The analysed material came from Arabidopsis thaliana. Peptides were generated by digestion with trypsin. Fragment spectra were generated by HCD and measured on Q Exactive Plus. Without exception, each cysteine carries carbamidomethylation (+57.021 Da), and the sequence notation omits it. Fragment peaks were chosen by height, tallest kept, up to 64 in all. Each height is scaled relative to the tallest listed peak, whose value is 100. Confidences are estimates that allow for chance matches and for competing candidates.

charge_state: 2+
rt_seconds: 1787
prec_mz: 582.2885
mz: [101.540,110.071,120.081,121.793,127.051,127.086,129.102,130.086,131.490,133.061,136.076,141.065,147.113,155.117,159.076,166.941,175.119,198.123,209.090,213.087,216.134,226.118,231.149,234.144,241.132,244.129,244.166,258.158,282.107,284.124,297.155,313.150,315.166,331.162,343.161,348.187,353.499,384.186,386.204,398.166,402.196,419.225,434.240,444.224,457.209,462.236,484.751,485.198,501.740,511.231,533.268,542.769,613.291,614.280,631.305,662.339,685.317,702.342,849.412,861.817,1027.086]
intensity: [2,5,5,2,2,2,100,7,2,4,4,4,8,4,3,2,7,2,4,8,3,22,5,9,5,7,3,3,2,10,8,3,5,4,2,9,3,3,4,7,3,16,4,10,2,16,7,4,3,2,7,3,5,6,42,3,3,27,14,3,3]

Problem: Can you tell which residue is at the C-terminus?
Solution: K (lysine).

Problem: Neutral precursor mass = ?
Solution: The value is 1162.562 Da, the product of (m/z − 1.00728) and 2.

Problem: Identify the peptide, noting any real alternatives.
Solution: ADKFAPDANSK (near certain, 99%)

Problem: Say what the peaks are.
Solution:
120.081 → Imm-F
129.102 → y1-H2O
130.086 → y1-NH3
147.113 → y1
159.076 → a2
213.087 → internal PD
216.134 → y2-H2O
234.144 → y2
244.129 → internal DK
284.124 → internal APD
297.155 → b3-H2O
315.166 → b3
331.162 → y3-NH3
343.161 → y7-NH3(2+)
348.187 → y3
398.166 → internal PDAN
402.196 → y4-NH3
419.225 → y4
434.240 → a4
444.224 → b4-H2O
457.209 → b9-NH3(2+)
462.236 → b4
485.198 → internal PDANS
533.268 → b5
614.280 → y6-NH3
631.305 → y6
685.317 → y7-NH3
702.342 → y7
849.412 → y8

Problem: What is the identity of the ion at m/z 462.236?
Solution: The ion b4 accounts for m/z 462.236: the first 4 residues (ADKF), charge 1+.